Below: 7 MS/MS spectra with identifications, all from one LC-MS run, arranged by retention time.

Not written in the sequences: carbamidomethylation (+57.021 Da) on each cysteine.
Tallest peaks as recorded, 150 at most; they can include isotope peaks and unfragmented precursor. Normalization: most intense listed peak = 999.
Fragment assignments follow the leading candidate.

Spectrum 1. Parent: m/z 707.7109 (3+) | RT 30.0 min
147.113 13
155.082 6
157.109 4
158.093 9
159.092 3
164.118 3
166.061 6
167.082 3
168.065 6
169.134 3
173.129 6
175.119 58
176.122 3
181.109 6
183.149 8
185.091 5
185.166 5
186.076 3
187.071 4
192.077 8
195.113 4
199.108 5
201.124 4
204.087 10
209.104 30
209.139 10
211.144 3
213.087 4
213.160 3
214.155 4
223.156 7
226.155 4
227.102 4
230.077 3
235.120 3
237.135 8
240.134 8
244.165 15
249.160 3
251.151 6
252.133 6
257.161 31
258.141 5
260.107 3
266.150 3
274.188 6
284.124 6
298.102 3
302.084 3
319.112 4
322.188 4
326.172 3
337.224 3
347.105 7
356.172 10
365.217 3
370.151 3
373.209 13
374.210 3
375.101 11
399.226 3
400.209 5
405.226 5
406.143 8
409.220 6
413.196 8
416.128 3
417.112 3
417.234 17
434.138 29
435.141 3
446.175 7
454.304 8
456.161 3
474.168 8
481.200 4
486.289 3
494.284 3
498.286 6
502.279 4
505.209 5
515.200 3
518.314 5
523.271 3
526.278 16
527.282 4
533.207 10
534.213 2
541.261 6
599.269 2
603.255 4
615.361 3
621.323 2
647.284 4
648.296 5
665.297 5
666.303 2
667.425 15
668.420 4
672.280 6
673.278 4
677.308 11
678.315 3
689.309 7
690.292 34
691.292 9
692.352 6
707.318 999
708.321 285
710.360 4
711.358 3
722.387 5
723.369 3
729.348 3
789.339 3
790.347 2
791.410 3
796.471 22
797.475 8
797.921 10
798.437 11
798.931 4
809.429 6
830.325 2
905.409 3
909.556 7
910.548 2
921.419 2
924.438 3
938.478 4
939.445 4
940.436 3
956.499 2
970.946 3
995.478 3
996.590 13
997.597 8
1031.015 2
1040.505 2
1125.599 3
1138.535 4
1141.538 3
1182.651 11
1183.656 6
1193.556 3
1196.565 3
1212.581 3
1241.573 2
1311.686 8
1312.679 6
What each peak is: y(1) +K at 147.113; y(4) +PPI at 454.304; y(6) +GR at 667.425; y(7) +E at 796.471; y(8) +I at 909.556; y(9) +S at 996.590; y(11) +GE at 1182.651; y(12) +E at 1311.686; y(15)^2+ +PSV at 797.921; y(18)^2+ +FGL at 956.499; b(2) +AH at 209.104; b(3) +F at 356.172; b(4) +G at 413.196; b(5) +L at 526.278; b(7) +PS at 710.360; b(8) +V at 809.429; b(8)^2+ at 405.226; b(9) +E at 938.478; b(10) +G at 995.478; b(7)-18 at 692.352; b(8)-18 at 791.410; b(12)-18 at 1193.556; a(2) at 181.109; a(5) at 498.286; PSVEGE internal at 599.269; b(5) M+1 at 527.282; b(7) M+1 at 711.358; y(7) M+1 at 797.475; y(9) M+1 at 997.597; y(11) M+1 at 1183.656; y(12) M+1 at 1312.679
Candidate peptides:
- AHFGLPSVEGESIEGRPPIK via the M+1 peak | confident, 98%

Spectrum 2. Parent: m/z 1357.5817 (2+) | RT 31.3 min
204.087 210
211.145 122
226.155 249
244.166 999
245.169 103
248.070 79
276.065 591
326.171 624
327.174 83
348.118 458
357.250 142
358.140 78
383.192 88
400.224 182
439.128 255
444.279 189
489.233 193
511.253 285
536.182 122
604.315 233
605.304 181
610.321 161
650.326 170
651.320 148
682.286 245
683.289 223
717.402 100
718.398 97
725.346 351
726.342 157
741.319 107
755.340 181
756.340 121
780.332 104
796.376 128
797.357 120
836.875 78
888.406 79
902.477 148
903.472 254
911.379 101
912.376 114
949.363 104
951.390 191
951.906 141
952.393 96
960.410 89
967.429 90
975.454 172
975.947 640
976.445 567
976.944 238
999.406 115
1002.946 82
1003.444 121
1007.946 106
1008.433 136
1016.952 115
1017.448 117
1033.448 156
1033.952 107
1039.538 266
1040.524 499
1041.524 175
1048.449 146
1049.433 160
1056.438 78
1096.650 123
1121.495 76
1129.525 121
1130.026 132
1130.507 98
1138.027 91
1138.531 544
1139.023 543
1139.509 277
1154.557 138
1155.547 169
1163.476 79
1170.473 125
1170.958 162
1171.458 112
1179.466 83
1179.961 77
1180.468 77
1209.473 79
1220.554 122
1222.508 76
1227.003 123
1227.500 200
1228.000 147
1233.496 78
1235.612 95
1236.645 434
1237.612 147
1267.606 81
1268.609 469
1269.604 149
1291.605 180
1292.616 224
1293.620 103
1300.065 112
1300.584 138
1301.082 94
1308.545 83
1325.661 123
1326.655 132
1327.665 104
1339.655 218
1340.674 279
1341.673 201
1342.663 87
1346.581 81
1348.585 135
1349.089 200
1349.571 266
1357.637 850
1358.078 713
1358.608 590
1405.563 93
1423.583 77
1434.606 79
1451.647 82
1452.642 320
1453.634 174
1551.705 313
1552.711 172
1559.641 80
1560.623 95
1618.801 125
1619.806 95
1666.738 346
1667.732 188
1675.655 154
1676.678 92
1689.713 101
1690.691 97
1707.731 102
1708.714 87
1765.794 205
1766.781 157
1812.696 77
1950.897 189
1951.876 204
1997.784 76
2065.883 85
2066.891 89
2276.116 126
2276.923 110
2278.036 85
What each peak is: y(2) +PK at 244.166; y(3) +L at 357.250; y(4) +S at 444.279; y(5) +C at 604.315; y(6) +I at 717.402; y(8) +GQ(deam) at 903.472; y(9) +H at 1040.524; y(10) +D at 1155.547; y(11) +H at 1292.616; y(12) +C at 1452.642; y(13) +V at 1551.705; y(14) +D at 1666.738; y(15) +V at 1765.794; y(17) +GQ at 1950.897; y(17)^2+ at 975.947; y(18) +D at 2065.883; y(18)^2+ at 1033.448; y(20)^2+ +PL at 1138.531; y(22)^2+ +CY at 1300.065; b(2) +DC at 276.065; b(3) +Y at 439.128; b(4) +P at 536.182; b(8) at 949.363; b(9) +V at 1048.449; b(10) +D at 1163.476; b(13) +VCH at 1559.641; b(17) at 1997.784; b(17)^2+ at 999.406; b(20)^2+ +ICS at 1179.466; y(2)-18 at 226.155; y(12)-18 at 1434.606; y(20)-18^2+ at 1129.525; b(12)-17 at 1405.563; b(20)-18^2+ at 1170.473; b(20)-17^2+ at 1170.958; b(21)-18^2+ at 1227.003; a(2) at 248.070; p-18^2+ at 1348.585; PL internal at 211.145; PLD internal at 326.171; PLDG internal at 383.192; YPLD internal at 489.233; PLDGQ internal at 511.253; PLDGQV internal at 610.321; y(2) M+1 at 245.169; PLD internal M+1 at 327.174; y(17)^2+ M+1 at 976.445; y(17)^2+ M+2 at 976.944; y(18)^2+ M+1 at 1033.952; y(9) M+1 at 1041.524; y(20)-18^2+ M+1 at 1130.026; y(20)^2+ M+1 at 1139.023; b(20)-17^2+ M+1 at 1171.458; b(20)^2+ M+1 at 1179.961; b(20)^2+ M+2 at 1180.468; b(21)-18^2+ M+1 at 1227.500; b(21)-18^2+ M+2 at 1228.000; y(11) M+1 at 1293.620; p-18^2+ M+1 at 1349.089; y(12) M+1 at 1453.634; y(13) M+1 at 1552.711; y(14) M+1 at 1667.732; y(18) M+1 at 2066.891
Candidate peptides:
- DCYPLDGQVDVCHDHGQ(deam)ICSLPK | fairly confident, 85%

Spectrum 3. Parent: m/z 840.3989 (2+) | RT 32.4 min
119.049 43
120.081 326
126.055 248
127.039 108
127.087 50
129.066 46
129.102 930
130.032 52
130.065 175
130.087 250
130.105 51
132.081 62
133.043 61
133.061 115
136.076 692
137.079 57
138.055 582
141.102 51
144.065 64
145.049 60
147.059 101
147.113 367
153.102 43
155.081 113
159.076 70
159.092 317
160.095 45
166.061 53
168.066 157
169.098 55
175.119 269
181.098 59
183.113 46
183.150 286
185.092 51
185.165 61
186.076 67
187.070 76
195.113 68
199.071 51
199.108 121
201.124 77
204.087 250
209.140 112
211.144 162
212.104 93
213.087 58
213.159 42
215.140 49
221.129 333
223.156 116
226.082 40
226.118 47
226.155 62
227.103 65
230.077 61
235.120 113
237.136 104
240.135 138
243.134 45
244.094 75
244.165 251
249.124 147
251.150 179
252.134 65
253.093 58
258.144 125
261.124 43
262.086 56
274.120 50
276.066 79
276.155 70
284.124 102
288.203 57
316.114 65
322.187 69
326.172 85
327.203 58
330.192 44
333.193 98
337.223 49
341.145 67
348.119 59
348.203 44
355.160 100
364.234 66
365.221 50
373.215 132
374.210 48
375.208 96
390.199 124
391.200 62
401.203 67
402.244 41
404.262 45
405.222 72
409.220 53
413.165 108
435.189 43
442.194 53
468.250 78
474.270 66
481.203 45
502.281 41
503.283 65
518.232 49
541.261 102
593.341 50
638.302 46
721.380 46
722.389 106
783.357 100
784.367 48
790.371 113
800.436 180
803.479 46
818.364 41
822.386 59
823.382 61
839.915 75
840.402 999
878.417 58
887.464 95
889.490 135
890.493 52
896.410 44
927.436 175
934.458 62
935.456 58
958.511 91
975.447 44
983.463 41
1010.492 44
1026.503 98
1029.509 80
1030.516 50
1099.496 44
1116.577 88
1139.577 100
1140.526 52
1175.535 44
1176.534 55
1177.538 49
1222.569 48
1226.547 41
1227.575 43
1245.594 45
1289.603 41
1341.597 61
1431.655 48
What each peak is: y(1) +K at 147.113; y(2) +W at 333.193; y(6) at 800.436; y(7) +S at 887.464; y(8) +A at 958.511; y(10) +SA at 1116.577; b(2) +TF at 249.124; b(4) +AD at 435.189; y(1)-18 at 129.102; y(1)-17 at 130.087; a(2) at 221.129; p^2+ at 840.402; F immonium at 120.081; W immonium at 159.092; W immonium M+1 at 160.095
Candidate peptides:
- TFADESAASPQEIWK | fairly confident, 85%

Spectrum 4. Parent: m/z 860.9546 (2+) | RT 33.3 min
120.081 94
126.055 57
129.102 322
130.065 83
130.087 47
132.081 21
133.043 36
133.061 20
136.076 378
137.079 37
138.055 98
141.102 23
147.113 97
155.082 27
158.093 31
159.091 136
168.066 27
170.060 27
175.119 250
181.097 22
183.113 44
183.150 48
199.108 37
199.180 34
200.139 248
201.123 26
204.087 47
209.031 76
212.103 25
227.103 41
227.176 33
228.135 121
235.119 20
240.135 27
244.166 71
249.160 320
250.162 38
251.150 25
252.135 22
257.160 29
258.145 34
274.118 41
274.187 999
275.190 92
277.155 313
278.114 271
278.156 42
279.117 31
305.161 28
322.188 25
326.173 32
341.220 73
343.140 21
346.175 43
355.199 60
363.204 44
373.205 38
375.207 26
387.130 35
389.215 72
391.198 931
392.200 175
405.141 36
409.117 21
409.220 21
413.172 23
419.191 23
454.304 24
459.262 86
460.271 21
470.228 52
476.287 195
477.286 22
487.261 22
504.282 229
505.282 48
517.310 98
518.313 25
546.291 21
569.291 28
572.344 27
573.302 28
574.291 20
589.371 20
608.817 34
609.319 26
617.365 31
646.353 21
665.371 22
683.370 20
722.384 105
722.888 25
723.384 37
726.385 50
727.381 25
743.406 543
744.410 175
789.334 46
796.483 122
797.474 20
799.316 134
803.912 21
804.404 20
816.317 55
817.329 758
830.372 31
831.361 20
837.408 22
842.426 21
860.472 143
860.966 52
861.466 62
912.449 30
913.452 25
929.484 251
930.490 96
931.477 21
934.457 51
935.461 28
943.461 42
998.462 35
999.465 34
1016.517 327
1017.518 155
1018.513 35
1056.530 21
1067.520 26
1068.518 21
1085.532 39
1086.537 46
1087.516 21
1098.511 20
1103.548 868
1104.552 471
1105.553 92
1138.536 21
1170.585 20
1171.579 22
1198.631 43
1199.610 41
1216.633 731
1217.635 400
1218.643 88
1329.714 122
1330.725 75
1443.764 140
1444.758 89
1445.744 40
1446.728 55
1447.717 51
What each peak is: y(1) +R at 175.119; y(2) +V at 274.187; y(3) +D at 389.215; y(4) +K at 517.310; y(5) +E at 646.353; y(6) +P at 743.406; y(7) +W at 929.484; y(8) +S at 1016.517; y(9) +S at 1103.548; y(10) +L at 1216.633; y(10)^2+ at 608.817; y(11) +I at 1329.714; y(12) +N at 1443.764; y(12)^2+ at 722.384; y(13)^2+ +Y at 803.912; b(2) +IY at 277.155; b(3) +N at 391.198; b(4) +I at 504.282; b(5) +L at 617.365; b(12) at 1446.728; y(1)-17 at 158.093; y(2)-17 at 257.160; y(6)-17 at 726.385; y(9)-18 at 1085.532; y(10)-18 at 1198.631; y(10)-17 at 1199.610; b(4)-17 at 487.261; a(2) at 249.160; a(3) at 363.204; a(4) at 476.287; a(5) at 589.371; LS-18 internal at 183.113; PE-28 internal at 199.108; IL-28 internal at 199.180; NI-28 internal at 200.139; LS internal at 201.123; PE internal at 227.103; IL internal at 227.176; NI internal at 228.135; EK-18 internal at 240.135; EK internal at 258.145; SW internal at 274.118; YN internal at 278.114; NIL internal at 341.220; PEK internal at 355.199; PEKD internal at 470.228; PEKDV internal at 569.291; Y immonium at 136.076; W immonium at 159.091; Y immonium M+1 at 137.079; a(2) M+1 at 250.162; y(2) M+1 at 275.190; b(2) M+1 at 278.156; YN internal M+1 at 279.117; b(3) M+1 at 392.200; a(4) M+1 at 477.286; b(4) M+1 at 505.282; y(4) M+1 at 518.313; y(10)^2+ M+1 at 609.319; y(12)^2+ M+1 at 722.888; y(12)^2+ M+2 at 723.384; y(6) M+1 at 744.410; y(7) M+1 at 930.490; y(8) M+1 at 1017.518; y(8) M+2 at 1018.513; y(9)-18 M+1 at 1086.537; y(9) M+1 at 1104.552; y(9) M+2 at 1105.553; y(10) M+1 at 1217.635; y(10) M+2 at 1218.643; y(11) M+1 at 1330.725; y(12) M+1 at 1444.758
Candidate peptides:
- IYNILSSWPEKDVR via the M+1 peak | confident, 99%

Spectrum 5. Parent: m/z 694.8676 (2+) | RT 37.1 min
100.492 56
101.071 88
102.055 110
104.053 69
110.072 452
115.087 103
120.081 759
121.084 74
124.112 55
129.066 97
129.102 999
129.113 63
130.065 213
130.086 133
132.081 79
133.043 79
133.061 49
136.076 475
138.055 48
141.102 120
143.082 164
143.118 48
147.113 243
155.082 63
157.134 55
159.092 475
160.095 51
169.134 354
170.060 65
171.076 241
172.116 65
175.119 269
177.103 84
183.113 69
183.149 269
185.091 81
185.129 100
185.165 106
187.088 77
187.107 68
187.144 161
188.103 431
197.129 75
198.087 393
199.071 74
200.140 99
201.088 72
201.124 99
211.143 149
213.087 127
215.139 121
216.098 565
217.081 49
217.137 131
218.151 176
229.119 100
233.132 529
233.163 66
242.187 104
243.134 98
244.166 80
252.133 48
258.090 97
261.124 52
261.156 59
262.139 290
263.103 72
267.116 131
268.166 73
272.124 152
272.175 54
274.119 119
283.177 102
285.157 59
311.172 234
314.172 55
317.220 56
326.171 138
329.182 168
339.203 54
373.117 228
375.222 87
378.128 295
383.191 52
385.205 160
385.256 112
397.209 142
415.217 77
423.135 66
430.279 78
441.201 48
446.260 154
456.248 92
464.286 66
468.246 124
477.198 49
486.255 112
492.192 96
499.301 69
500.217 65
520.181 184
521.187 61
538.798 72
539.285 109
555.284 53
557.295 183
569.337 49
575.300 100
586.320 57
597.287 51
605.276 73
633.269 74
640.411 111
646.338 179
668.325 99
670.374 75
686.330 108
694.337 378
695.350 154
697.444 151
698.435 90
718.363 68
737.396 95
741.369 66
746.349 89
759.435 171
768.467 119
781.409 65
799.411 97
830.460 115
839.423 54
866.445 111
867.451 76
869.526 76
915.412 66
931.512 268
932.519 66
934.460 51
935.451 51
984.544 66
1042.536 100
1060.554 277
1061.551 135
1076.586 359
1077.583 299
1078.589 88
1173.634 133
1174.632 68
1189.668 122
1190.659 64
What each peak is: y(2) +KD at 262.139; y(3) +L at 375.222; y(4) +A at 446.260; y(5) +E at 575.300; y(6) +A at 646.338; y(7) +L at 759.435; y(8) +A at 830.460; y(9) +T at 931.512; y(10) +E at 1060.554; y(11) +I at 1173.634; b(2) +NT at 216.098; b(3) +I at 329.182; y(5)-18 at 557.295; y(10)-18 at 1042.536; b(2)-18 at 198.087; b(2)-17 at 199.071; b(3)-18 at 311.172; b(4)-17 at 441.201; a(2) at 188.103; AEA internal at 272.124; LAE internal at 314.172; ALAE internal at 385.205; IETA internal at 415.217; E immonium at 102.055; y(9) M+1 at 932.519; y(10) M+1 at 1061.551; y(11) M+1 at 1174.632
Candidate peptides:
- NTIETALAEALKD | confident, 99%

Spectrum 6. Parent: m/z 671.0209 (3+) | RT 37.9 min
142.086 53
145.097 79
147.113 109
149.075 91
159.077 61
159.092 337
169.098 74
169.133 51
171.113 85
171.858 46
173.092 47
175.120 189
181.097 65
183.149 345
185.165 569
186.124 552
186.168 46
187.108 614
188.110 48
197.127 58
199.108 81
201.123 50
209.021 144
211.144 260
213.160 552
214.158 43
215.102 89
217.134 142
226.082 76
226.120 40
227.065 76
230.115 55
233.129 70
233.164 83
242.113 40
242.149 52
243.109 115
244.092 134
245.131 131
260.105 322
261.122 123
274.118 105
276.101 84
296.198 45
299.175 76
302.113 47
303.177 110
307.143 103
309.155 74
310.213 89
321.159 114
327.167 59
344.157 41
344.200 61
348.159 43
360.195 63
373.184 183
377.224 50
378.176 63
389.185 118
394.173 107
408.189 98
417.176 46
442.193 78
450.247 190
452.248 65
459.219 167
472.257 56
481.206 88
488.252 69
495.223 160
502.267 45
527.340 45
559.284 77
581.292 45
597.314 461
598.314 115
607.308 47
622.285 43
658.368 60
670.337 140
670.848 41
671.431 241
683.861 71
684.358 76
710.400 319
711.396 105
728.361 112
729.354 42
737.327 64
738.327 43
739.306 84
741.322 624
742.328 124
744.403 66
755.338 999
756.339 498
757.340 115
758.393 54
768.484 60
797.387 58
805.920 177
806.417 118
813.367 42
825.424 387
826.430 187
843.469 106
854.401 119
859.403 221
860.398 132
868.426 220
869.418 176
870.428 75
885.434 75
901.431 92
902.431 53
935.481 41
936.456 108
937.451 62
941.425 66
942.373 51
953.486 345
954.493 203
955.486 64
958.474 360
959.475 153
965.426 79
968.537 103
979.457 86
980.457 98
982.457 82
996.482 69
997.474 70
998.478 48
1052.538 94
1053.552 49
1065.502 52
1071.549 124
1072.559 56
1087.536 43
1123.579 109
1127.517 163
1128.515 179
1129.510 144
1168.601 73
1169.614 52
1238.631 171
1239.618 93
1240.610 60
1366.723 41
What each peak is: y(1) +R at 175.120; y(3) +GA at 303.177; y(4) +F at 450.247; y(5) +F at 597.314; y(6) +I at 710.400; y(7) +D at 825.424; y(8) +Q at 953.486; y(10) +AV at 1123.579; y(11) +D at 1238.631; y(12) +K at 1366.723; y(12)^2+ at 683.861; y(14)^2+ +PF at 805.920; b(2) +DV at 215.102; y(8)-18 at 935.481; y(8)-17 at 936.456; b(11)-17 at 1168.601; a(2) at 187.108; PFKD internal at 488.252; PFKDA internal at 559.284; a(2) M+1 at 188.110; y(5) M+1 at 598.314; y(12)^2+ M+1 at 684.358; y(14)^2+ M+1 at 806.417; y(7) M+1 at 826.430; y(8) M+1 at 954.493; b(11)-17 M+1 at 1169.614
Candidate peptides:
- DVGKPFKDAVQDIFFGAR via the M+1 peak | confident, 99%

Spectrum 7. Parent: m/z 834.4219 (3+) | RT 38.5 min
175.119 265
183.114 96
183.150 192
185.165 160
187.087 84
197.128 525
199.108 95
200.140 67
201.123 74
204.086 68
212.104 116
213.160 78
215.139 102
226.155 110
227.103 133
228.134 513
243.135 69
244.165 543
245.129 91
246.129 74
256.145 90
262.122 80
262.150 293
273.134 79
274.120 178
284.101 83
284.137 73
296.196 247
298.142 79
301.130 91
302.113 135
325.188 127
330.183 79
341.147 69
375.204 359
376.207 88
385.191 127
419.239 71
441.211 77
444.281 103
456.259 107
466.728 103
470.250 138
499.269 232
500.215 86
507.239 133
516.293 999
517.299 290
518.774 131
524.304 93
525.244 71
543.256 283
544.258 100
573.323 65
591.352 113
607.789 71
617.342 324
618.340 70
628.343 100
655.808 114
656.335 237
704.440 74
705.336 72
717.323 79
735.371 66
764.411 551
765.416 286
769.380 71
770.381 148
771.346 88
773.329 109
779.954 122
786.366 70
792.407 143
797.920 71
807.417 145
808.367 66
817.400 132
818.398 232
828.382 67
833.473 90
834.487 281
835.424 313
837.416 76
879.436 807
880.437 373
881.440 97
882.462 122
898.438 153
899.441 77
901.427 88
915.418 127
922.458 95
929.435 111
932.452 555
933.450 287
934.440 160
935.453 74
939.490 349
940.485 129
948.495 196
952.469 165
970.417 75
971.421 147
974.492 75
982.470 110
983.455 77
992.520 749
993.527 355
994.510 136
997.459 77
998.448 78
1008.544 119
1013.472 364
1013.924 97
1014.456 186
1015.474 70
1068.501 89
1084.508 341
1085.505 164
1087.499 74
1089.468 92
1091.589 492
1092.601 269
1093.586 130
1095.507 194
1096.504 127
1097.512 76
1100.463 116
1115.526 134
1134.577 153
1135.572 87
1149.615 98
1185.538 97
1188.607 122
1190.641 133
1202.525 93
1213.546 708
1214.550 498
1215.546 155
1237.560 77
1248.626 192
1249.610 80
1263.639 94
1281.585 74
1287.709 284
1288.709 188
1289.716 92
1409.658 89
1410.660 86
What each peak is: y(1) +R at 175.119; y(3) +PF at 419.239; y(4) +P at 516.293; y(5) +T at 617.342; y(6) +F at 764.411; y(7) +D at 879.436; y(8) +I at 992.520; y(9) +V at 1091.589; y(11) +PV at 1287.709; b(2) +IE at 243.135; b(4) +YH at 543.256; b(5) +I at 656.335; b(6) +N at 770.381; b(8) +GA at 898.438; b(9) +D at 1013.472; b(9)^2+ at 507.239; b(10) +A at 1084.508; b(11) +E at 1213.546; b(12)^2+ +P at 655.808; b(13) +V at 1409.658; b(13)^2+ at 705.336; y(4)-17 at 499.269; b(4)-18 at 525.244; b(8)-17^2+ at 441.211; a(2) at 215.139; a(5) at 628.343; PVV internal at 296.196; AEP internal at 298.142; y(4) M+1 at 517.299; b(4) M+1 at 544.258; y(5) M+1 at 618.340; y(6) M+1 at 765.416; y(7) M+1 at 880.437; y(7) M+2 at 881.440; b(8) M+1 at 899.441; y(8) M+1 at 993.527; b(10) M+1 at 1085.505; y(9) M+1 at 1092.601; b(11) M+1 at 1214.550; b(11) M+2 at 1215.546; y(11) M+1 at 1288.709; y(11) M+2 at 1289.716; b(13) M+1 at 1410.660
Candidate peptides:
- IEYHINGADAEPVVIDFTPPFR via the M+1 peak | confident, 99%

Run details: The sample derives from Trichuris suis. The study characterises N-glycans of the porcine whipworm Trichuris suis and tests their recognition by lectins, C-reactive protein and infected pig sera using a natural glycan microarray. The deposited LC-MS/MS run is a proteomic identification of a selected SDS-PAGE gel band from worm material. SDS-PAGE band excised, reduced, alkylated, in-gel trypsin digestion; nano-LC on Acclaim PepMap C18 (25 cm) with acetonitrile/formic acid gradient; Q Exactive HF Orbitrap, positive mode, top-10 HCD data-dependent acquisition. The proteins had been digested by trypsin.